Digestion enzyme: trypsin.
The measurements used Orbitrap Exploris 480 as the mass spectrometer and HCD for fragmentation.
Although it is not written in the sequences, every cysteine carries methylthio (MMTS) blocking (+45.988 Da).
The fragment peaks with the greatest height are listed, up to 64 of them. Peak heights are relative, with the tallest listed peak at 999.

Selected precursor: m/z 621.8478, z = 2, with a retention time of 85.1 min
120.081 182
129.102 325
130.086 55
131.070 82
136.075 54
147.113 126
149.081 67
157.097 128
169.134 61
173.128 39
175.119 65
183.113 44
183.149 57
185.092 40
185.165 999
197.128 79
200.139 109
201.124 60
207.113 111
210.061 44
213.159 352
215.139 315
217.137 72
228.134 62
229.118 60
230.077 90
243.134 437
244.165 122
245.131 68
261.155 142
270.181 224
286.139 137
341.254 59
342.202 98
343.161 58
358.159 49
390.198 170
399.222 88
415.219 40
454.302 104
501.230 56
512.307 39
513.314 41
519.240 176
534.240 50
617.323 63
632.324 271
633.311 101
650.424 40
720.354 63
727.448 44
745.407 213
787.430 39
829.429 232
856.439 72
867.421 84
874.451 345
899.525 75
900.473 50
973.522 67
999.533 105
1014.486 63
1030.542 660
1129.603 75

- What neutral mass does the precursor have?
  First m/z − 1.00728, then × 2: 1241.681 Da.

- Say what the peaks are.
  129.102 y1-H2O
130.086 y1-NH3
147.113 y1
157.097 int VG
185.165 a2
201.124 int VE-CO
213.159 b2
215.139 int EI-CO
229.118 int VE
243.134 int EI
261.155 y3
270.181 b3
286.139 int GVE
342.202 int VEI
390.198 y4
399.222 int GVEI
501.230 y5-H2O
519.240 y5
632.324 y6
745.407 y7
856.439 y8-H2O
874.451 y8
973.522 y9
1030.542 y10
1129.603 y11

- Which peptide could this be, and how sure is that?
  LVGVEILEEGGK
Confidence: secure, 99%
Also possible: -

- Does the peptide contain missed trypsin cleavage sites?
  Zero missed sites.

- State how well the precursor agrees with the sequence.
  Theory gives m/z 621.8506; the error is then -4.6 ppm.

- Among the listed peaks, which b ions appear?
  b2 and b3.

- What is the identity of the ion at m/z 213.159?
  The peak at m/z 213.159 is b2: the first 2 residues (LV), charge 1+.